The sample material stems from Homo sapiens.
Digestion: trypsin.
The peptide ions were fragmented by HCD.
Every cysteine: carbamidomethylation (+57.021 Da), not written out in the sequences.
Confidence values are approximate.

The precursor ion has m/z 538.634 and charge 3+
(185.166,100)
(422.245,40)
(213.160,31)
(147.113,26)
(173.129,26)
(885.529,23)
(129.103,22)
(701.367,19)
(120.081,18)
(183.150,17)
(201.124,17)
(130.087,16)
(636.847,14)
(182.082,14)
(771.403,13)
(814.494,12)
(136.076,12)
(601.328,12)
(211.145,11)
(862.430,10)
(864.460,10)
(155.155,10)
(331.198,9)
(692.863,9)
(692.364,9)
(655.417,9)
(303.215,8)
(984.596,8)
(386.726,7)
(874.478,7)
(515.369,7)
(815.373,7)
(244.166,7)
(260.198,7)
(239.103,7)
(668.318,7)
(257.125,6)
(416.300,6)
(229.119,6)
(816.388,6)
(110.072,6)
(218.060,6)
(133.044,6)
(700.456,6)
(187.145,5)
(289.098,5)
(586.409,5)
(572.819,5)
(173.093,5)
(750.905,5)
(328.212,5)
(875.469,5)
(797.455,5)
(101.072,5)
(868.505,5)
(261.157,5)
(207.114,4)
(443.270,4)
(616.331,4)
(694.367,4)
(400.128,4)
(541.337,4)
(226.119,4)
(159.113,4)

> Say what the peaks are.
y1-H2O 129.103, y1-NH3 130.087, imm(C(cam)) 133.044, y1 147.113, a2 185.166, int(VE-CO) 201.124, b2 213.160, int(GC) 218.060, int(VE) 229.119, int(AGC) 289.098, y2 303.215, y3 416.300, y8²⁺ 443.270, y4 515.369, y10²⁺ 572.819, y5 586.409, y11²⁺ 601.328, y12²⁺ 636.847, y13-H2O²⁺ 692.364, y13-NH3²⁺ 692.863, y6 700.456, y13²⁺ 701.367, y14²⁺ 750.905, y7 814.494, y8-NH3 868.505, y8 885.529, y9 984.596

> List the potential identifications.
LVEAGCVANNAVIRK
Estimated probability: 99%
Other candidates: n/a